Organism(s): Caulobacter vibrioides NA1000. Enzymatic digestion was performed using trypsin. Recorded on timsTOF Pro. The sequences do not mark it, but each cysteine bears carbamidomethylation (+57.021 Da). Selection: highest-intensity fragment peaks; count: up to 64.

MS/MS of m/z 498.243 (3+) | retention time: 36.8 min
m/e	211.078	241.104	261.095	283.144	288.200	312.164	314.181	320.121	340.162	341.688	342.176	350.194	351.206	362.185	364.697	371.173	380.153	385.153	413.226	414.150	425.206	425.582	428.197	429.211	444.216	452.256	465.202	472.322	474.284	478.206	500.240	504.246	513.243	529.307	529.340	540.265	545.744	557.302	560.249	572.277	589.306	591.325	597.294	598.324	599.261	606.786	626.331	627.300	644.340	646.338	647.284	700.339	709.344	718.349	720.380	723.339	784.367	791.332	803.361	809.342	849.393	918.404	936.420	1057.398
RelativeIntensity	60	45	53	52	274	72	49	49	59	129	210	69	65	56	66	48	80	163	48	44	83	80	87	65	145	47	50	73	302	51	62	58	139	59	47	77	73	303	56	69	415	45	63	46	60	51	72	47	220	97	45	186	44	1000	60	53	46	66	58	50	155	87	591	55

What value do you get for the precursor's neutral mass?
The calculation (m/z − 1.00728) × 3 returns 1491.707 Da.

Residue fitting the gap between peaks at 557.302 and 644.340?
Between the peaks lies a gap of 87.038, matching serine (S), for which the residue mass is 87.032.

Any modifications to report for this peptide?
Negative.

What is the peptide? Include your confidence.
SKGNGLSMEDWLR, 99%

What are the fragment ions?
- 288.200: y2
- 474.284: y3
- 589.306: y4
- 718.349: y5
- 849.393: y6
- 425.206: y6^2
- 936.420: y7
- 444.216: b5
- 557.302: b6
- 644.340: b7
- 572.277: y4-NH3
- 700.339: y5-H2O
- 918.404: y7-H2O
- 626.331: b7-H2O
- 627.300: b7-NH3
- 529.307: a6
- 342.176: internal GNGL

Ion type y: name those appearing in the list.
y2, y3, y4, y5, y6 and y7.

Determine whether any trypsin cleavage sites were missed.
The count is 1, after K2.